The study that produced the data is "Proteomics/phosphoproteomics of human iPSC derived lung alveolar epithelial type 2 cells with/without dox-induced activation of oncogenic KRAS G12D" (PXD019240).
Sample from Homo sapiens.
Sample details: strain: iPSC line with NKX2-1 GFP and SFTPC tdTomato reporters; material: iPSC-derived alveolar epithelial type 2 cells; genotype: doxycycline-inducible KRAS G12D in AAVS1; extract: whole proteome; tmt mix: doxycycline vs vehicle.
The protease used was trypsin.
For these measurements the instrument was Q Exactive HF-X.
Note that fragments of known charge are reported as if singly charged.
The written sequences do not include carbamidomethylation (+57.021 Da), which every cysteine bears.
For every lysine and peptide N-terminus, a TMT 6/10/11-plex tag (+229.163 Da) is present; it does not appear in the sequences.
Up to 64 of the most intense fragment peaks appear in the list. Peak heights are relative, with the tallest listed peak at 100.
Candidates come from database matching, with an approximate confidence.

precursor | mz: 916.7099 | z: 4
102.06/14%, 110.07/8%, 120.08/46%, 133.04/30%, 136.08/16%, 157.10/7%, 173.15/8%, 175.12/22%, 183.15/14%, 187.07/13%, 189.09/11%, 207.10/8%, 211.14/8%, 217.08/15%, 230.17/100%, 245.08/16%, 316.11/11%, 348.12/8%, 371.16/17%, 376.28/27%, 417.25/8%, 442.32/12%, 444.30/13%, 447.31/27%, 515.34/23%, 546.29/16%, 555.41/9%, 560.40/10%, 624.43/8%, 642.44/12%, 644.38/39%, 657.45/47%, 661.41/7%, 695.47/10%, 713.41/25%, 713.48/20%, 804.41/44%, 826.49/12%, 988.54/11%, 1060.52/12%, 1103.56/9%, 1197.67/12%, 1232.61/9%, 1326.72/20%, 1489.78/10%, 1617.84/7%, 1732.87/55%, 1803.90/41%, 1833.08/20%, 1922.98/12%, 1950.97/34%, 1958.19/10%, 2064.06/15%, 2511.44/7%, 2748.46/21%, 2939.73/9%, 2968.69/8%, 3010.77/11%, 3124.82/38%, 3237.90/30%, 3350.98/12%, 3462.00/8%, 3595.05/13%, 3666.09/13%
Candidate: STQYMKEYQDAFLFNELKGETMDTS
Estimated confidence: strong
Modifications: only the fixed ones
Theoretical neutral mass: 3662.8093 Da
Precursor error: +0.3 ppm
Explained intensity: 34%
Backbone bonds with an ion: 9 of 24
Species: Homo sapiens
Observed mass: 3662.810 Da
Fragment matches: whole tag = 230.17, b10 = 1732.87, immonium F = 120.08, b11 = 1803.90, b12 = 1950.97, b7 = 1326.72, immonium Y = 136.08, b13 = 2064.06, immonium E = 102.06, a12 = 1922.98, b6 = 1197.67, y2-H2O = 189.09, b8 = 1489.78, y2 = 207.10, internal TMD = 348.12, b9 = 1617.84